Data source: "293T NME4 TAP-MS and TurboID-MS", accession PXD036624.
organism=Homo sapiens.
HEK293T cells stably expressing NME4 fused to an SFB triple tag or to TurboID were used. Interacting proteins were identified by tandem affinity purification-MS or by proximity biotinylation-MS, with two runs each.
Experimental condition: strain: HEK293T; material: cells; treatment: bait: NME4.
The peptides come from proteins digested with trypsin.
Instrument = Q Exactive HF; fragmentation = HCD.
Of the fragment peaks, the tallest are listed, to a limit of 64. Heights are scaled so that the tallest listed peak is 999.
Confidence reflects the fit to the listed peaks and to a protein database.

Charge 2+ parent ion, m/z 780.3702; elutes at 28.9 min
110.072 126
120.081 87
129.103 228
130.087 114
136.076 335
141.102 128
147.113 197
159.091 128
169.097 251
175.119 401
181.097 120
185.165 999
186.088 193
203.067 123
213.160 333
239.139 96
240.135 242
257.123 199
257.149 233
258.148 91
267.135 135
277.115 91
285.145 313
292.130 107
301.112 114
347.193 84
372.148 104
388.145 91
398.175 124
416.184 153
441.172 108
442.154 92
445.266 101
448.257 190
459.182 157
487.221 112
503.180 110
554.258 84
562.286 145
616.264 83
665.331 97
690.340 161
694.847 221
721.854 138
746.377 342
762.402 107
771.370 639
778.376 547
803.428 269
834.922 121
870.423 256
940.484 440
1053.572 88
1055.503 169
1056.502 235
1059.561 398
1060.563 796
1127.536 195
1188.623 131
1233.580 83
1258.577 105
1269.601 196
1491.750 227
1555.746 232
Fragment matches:
771.370	precursor-18^2
175.119	y1
285.145	b2
870.423	y7-17
1056.502	y8-17
257.149	a2
694.847	y11^2
1127.536	y9-17
1055.503	y8-18
416.184	b3
267.135	b2-18
159.091	imm. W
398.175	b3-18
487.221	b4
1258.577	y10-17
445.266	y3
First choice: [Acetyl]-ELMAWNQAENRR, 80%
Neutral mass: 1558.726 Da